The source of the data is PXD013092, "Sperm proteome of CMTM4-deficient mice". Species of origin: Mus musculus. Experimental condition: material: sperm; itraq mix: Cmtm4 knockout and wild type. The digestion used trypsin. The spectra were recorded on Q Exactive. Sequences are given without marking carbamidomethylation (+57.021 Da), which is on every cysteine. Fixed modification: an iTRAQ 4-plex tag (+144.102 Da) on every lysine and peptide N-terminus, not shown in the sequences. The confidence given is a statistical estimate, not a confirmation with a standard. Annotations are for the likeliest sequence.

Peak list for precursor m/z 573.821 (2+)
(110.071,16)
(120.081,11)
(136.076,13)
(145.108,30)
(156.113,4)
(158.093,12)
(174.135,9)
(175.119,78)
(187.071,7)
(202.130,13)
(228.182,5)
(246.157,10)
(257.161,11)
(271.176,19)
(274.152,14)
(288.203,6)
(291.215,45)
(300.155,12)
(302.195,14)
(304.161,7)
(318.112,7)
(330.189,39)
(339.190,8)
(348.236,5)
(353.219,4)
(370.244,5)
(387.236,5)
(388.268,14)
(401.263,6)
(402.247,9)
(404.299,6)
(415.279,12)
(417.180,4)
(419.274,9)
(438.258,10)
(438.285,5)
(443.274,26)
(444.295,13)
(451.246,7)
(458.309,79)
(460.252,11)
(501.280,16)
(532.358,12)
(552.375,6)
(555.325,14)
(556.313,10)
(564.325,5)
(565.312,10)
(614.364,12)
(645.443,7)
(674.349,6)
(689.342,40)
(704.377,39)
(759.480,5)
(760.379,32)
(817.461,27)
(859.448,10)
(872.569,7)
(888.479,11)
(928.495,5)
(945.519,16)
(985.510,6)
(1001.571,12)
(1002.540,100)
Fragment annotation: 175.119 is y1 +R, 288.203 is y2 +I, 458.309 is y4 +AV, 704.377 is y6 +MD, 817.461 is y7 +I, 945.519 is y8 +Q, 202.130 is b1 +G, 330.189 is b2 +Q, 443.274 is b3 +I, 689.342 is b5 +MD, 760.379 is b6 +A, 859.448 is b7 +V, 158.093 is y1-NH3, 271.176 is y2-NH3, 370.244 is y3-NH3, 555.325 is y5-H2O, 928.495 is y8-NH3, 174.135 is a1, 302.195 is a2, 415.279 is a3, 565.312 is precursor-NH3²⁺, 187.071 is int(DA), 318.112 is int(MDA), 417.180 is int(MDAV), 145.108 is whole tag
Best hit: GQIMDAVIR (0.99)
PTMs: only the fixed ones
Chemical formula: C46[13C]3H87N14[15N]O14S
Explained intensity: 54%
Bond coverage: 7 of 8
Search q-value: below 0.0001
Protein's organism: Mus musculus